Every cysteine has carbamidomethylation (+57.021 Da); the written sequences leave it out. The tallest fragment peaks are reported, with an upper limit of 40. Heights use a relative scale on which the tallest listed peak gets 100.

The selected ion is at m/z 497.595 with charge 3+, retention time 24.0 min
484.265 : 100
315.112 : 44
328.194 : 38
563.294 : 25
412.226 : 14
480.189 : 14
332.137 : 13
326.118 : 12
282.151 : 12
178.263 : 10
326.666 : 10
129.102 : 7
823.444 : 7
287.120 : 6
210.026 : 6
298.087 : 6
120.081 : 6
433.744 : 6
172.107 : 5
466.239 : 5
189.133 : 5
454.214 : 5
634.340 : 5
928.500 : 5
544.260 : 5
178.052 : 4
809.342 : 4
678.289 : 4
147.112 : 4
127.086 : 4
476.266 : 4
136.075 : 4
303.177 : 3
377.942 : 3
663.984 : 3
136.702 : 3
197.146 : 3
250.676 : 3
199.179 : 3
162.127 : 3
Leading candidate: KKFPPDGSAPYGAR (confidence 90%)
Modified residues: none
Chemical formula: C68H103N19O19
Calculated monoisotopic mass: 1489.7678 Da
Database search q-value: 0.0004
Protein: Fructose-1,6-bisphosphatase 1 (Fbp1, Q9QXD6)
Location: 231-244
Species: Mus musculus
Precursor neutral mass: 1489.763 Da
Order taken from the database: P4-S8, G12-R14
Annotation: 120.081 = Imm-F | 129.102 = b(2)^2 | 136.075 = Imm-Y | 282.151 = y(5)^2 | 303.177 = y(3) | 466.239 = y(4) | 544.260 = y(11)^2 | 563.294 = y(5) | 634.340 = y(6) | 928.500 = b(9)

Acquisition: Material from Mus musculus was analysed. Sample details: material: liver; time: adult; extract: 80S ribosome (monosome) proteins. For digestion, trypsin was used. MS instrument: Orbitrap Fusion Lumos | fragmentation: HCD.